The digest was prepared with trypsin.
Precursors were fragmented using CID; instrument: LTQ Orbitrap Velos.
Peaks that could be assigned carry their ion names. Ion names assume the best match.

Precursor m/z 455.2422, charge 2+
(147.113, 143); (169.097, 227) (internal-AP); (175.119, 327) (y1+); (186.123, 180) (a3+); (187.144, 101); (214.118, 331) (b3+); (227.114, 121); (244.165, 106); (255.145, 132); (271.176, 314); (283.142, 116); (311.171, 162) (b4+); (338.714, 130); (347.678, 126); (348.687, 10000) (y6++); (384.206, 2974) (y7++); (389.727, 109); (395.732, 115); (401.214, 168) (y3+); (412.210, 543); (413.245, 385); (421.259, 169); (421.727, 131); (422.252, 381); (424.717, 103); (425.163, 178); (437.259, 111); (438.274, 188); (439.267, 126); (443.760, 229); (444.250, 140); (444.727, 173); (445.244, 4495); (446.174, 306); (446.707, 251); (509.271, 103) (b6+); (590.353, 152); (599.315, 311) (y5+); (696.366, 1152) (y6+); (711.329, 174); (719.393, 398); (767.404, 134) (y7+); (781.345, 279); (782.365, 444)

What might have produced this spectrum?
1. AAAPPTPER, probability 95%

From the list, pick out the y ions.
y1, y3, y5, y6 and y7.